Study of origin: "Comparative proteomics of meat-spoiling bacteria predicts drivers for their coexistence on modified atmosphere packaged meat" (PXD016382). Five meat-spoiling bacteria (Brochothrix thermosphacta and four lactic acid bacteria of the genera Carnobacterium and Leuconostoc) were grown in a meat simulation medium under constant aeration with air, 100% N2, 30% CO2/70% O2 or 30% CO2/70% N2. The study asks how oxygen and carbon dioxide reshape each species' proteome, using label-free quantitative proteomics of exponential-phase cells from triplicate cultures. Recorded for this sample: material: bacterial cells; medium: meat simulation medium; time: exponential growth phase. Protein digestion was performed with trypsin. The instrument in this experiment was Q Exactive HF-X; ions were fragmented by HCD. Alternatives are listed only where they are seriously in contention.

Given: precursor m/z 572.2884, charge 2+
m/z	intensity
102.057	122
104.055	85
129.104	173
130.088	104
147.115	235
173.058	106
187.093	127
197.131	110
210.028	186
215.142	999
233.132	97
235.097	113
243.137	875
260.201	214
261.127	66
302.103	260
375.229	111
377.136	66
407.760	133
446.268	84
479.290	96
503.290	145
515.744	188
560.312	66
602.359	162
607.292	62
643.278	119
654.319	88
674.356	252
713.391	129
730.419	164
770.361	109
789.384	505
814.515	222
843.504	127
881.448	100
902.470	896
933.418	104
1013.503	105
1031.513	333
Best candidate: IPYYSQMNK
How sure: 90%
Elemental formula: C52H78N12O15S; Precursor mass error: +16.8 ppm; Intensity explained: 13%; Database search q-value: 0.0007
Assigned peaks:
- 104.06: M immonium
- 129.10: y1-H2O
- 130.09: y1-NH3
- 147.12: y1
- 515.74: y8++
- 607.29: y5
- 770.36: y6
- 933.42: y7